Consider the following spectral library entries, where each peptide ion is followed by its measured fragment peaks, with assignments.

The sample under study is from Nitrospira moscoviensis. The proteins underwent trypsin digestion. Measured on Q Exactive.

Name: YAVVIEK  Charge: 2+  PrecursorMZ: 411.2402
70.066 = 10
72.081 = 37 immonium V
84.045 = 5 immonium E-18
84.081 = 9 immonium K-17
86.097 = 31 immonium L/I
88.039 = 1
91.054 = 1
101.071 = 4
102.055 = 2 immonium E
110.071 = 2
119.049 = 2
120.080 = 2
129.102 = 15 y1-18
130.065 = 3
130.086 = 6 y1-17
131.117 = 2
136.075 = 100 immonium Y
143.117 = 22 int(AV-28)
147.043 = 4
147.112 = 13 y1
157.133 = 2
158.091 = 1
159.091 = 3
159.112 = 2
162.091 = 2
171.112 = 8 int(AV)
171.148 = 5 int(VV-28)
175.118 = 9
185.164 = 3 int(VI-28)
199.143 = 8 int(VV)
207.112 = 32 a2
213.159 = 3 int(VI)
215.137 = 1 int(IE-28)
225.158 = 1
234.144 = 2
235.106 = 15 b2
240.133 = 3
242.148 = 1
243.133 = 4 int(IE)
258.144 = 10 y2-18
270.180 = 9 int(AVV)
272.171 = 1
276.154 = 12 y2
312.228 = 2 int(VVI)
317.657 = 3
320.830 = 2
334.174 = 2 b3
338.839 = 2
361.195 = 1
383.263 = 1 int(AVVI)
389.237 = 13 y3
419.203 = 3
488.305 = 7 y4
524.257 = 3
579.322 = 2
587.374 = 7 y5
635.287 = 1
652.315 = 5
658.410 = 6 y6
Estimated probability: 0.99

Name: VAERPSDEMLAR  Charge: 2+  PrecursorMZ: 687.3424
104.053 = 15 immonium M
112.087 = 16 immonium R-17
114.066 = 6
115.086 = 9
116.071 = 8
129.102 = 21
143.117 = 16 a2
158.092 = 16 y1-17
160.042 = 8
171.112 = 24 b2
175.118 = 73 y1
178.052 = 100
180.048 = 6
201.086 = 8 int(AE)
202.107 = 6
210.023 = 10
213.087 = 6
215.139 = 7
226.118 = 7
229.129 = 17 y2-17
239.095 = 5
246.156 = 7 y2
251.113 = 11
262.056 = 6
269.123 = 12
300.155 = 6 b3
312.037 = 4
340.160 = 10
342.214 = 7 y3-17
357.067 = 6
359.029 = 8
360.026 = 9
361.024 = 14
428.259 = 6 a4
439.229 = 6 b4-17
442.706 = 8 b8^2
456.255 = 30 b4
459.719 = 10 y8^2
490.281 = 18 y4
508.236 = 4
529.257 = 12 y9-17^2
537.771 = 29 y9^2
602.293 = 5 y10^2
619.320 = 56 y5
670.325 = 4
678.337 = 10 precursor-18^2
678.835 = 17 precursor-17^2
734.347 = 5 y6
755.365 = 52 b7
821.373 = 5 y7
884.404 = 24 b8
900.413 = 6 y8-18
918.429 = 80 y8
1015.448 = 26 b9
1057.497 = 5 y9-17
1100.530 = 10 a10
1101.516 = 4
1128.531 = 12 b10
1171.578 = 16 a11
1172.549 = 5
1186.527 = 5
1199.566 = 11 b11
1217.566 = 5
1257.567 = 5
Estimated probability: 0.99

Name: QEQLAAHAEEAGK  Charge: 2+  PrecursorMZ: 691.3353
101.071 = 22 a1
107.381 = 5
108.106 = 5
110.071 = 13 immonium H
120.492 = 6
123.988 = 8
126.696 = 5
129.065 = 6 int(AG)
129.102 = 26 y1-18
130.086 = 10 y1-17
147.112 = 17 y1
153.590 = 5
155.203 = 6
175.118 = 27
178.053 = 6
187.107 = 13 y2-17
200.139 = 8
204.133 = 16 y2
209.045 = 9
209.101 = 8 int(AH)
210.024 = 100
212.020 = 7
212.101 = 11
213.085 = 9
218.976 = 6
230.072 = 5
230.112 = 13 a2
240.096 = 18 b2-18
241.080 = 17 b2-17
258.107 = 17 b2
262.935 = 6
267.960 = 8
272.170 = 9
275.170 = 15 y3
296.921 = 10
368.155 = 15 b3-18
369.138 = 51 b3-17
371.179 = 6 y7^2
386.163 = 9 b3
404.211 = 10 y4
409.179 = 7 int(AHAE)
482.224 = 7 b4-17
538.222 = 7
554.278 = 7 y11-17^2
568.845 = 6
604.290 = 7 y6
609.261 = 9
628.328 = 8
648.306 = 8
682.326 = 9 precursor-18^2
682.825 = 12 precursor-17^2
741.354 = 10 y7
760.362 = 8 b7-18
812.381 = 13 y8
883.408 = 18
960.465 = 11
961.439 = 8 b9-17
Estimated probability: 0.99